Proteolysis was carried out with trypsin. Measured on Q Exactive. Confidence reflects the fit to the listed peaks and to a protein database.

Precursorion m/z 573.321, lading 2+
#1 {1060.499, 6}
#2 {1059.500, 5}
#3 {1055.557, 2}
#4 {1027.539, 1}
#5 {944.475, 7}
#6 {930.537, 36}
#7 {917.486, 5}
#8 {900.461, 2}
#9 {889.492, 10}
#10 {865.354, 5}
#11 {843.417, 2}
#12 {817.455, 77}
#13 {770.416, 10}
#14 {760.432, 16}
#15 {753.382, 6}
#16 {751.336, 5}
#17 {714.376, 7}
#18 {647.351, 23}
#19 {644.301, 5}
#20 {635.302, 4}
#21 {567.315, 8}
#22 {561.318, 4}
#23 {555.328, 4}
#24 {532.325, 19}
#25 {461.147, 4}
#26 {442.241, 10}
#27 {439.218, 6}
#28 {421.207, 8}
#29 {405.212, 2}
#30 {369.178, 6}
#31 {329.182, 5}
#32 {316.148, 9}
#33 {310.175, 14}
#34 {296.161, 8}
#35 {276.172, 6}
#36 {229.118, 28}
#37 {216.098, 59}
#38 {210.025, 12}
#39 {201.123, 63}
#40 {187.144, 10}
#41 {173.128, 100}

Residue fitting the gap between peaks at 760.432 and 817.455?
The gap is 57.023, which matches glycine (G), residue mass 57.021.

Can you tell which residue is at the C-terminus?
The residue is leucine or isoleucine (L/I).

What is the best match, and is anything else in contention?
TNLGLDRFPI
Reliability: 99%
Lower-ranked matches: none

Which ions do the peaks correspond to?
y7 at 817.455, b2 at 216.098, y8 at 930.537, int(LD) at 229.118, y5 at 647.351, y4 at 532.325, y6 at 760.432, a8 at 889.492, b7 at 770.416, int(GLDR) at 442.241, b7-NH3 at 753.382, b4-NH3 at 369.178, b3 at 329.182, b8 at 917.486, b8-NH3 at 900.461
Likely also present: SIDLLDDTEFKEYK (3+), giving b2 at 201.123, y2 at 310.175, b3 at 316.148, y3 at 439.218, y4 at 567.315, y7 at 944.475, y8 at 1059.500